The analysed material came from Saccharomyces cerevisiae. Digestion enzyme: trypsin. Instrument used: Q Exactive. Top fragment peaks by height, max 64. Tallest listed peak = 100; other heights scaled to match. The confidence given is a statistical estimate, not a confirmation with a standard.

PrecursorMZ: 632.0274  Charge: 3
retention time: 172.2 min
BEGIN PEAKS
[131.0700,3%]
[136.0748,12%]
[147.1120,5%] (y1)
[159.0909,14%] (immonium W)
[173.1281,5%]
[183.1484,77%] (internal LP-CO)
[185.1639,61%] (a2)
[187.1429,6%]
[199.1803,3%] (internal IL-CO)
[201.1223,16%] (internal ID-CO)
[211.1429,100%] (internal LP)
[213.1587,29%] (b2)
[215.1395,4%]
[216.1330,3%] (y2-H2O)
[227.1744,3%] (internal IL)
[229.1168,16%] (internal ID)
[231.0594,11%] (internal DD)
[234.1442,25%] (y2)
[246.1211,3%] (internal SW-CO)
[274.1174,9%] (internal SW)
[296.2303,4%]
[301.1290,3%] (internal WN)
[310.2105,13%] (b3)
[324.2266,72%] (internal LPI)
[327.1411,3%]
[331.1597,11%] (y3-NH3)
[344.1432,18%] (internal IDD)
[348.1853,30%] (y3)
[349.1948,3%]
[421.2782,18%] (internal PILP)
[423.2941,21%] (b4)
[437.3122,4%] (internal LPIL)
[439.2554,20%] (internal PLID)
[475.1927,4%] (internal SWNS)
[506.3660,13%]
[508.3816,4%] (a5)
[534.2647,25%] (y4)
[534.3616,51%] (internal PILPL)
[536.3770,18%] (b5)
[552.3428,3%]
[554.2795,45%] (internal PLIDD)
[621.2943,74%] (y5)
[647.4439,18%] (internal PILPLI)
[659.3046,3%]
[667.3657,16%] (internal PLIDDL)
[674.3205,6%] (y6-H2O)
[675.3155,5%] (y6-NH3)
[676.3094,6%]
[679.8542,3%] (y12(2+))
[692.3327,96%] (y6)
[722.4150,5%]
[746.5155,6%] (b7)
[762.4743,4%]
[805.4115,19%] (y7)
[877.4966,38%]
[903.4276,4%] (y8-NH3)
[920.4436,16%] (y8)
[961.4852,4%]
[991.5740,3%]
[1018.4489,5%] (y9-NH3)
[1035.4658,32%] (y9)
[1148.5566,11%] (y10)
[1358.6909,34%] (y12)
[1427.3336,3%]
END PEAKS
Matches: {"VLPILPLIDDLASWNSK": "firm"}
PTMs: none
Chemical formula: C89H144N20O25
Mass error: -0.4 ppm
Matched intensity: 90%
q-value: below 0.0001
From protein: Histidine biosynthesis trifunctional protein (HIS4, P00815)
Location: 2-18
Species: Saccharomyces cerevisiae
Observed mass: 1893.060 Da